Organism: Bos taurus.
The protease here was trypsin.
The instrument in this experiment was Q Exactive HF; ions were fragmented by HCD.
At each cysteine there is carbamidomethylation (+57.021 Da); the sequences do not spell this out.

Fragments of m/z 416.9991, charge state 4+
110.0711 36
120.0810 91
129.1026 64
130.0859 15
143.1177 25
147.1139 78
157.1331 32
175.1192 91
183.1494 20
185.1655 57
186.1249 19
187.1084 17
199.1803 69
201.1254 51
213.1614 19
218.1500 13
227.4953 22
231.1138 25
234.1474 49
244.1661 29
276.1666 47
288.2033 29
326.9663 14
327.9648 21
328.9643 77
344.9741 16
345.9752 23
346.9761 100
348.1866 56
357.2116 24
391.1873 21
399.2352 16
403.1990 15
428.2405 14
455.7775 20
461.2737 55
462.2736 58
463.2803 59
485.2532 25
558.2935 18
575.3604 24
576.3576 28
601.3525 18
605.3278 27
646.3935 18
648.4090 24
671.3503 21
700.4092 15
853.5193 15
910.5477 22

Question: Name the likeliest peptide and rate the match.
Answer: VLLGKDEPLVHVFAK
Conf.: confident
Close rivals: none found

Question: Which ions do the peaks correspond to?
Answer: 147.1139 -> y(1); 218.1500 -> y(2); 601.3525 -> y(5); 700.4092 -> y(6); 234.1474 -> y(6)+++; 910.5477 -> y(8); 455.7775 -> y(8)++; 428.2405 -> y(11)+++; 213.1614 -> b(2); 129.1026 -> y(1)-H2O; 130.0859 -> y(1)-NH3; 201.1254 -> y(2)-NH3; 348.1866 -> y(3)-NH3; 185.1655 -> a(2); 110.0711 -> Imm-H; 120.0810 -> Imm-F

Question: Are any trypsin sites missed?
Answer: Uncut after K5; total 1.

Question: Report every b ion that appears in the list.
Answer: b2.